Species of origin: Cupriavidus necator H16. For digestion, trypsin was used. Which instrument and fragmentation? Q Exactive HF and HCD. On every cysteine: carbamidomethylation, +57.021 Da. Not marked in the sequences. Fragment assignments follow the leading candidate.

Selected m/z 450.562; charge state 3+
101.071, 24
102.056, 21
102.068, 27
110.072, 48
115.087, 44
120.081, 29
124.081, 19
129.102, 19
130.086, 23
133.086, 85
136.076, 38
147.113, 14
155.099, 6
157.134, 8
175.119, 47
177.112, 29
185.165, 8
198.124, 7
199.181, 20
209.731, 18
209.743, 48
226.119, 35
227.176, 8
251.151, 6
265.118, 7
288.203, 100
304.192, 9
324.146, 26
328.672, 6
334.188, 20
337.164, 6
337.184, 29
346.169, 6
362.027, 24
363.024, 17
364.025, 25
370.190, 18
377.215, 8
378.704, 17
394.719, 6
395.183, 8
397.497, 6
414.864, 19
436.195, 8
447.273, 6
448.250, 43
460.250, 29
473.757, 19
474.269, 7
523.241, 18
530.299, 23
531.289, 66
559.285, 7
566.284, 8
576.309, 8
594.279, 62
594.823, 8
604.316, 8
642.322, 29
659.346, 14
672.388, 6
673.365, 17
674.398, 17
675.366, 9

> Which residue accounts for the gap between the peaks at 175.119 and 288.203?
Measured gap 113.084 versus residue mass 113.084: a match to leucine or isoleucine (L/I).

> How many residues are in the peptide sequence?
Number of residues: 12.

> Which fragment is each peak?
y1+ +R = 175.119, y2+ +L = 288.203, y4+ +GD = 460.250, y5+ +A = 531.289, y6+ +Q = 659.346, y7++ +P = 378.704, b2+ +WH = 324.146, b3+ +A = 395.183, b4+ +Q = 523.241, b5+ +A = 594.279, b6++ +P = 346.169, y6-NH3+ = 642.322, y7-NH3++ = 370.190, b6-H2O++ = 337.164, a5+ = 566.284, imm Q = 101.071, imm H = 110.072

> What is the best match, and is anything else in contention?
WHAQAPQAGDLR [0.99]

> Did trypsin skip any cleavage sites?
No missed cleavages.

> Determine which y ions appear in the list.
y1, y2, y4, y5, y6 and y7.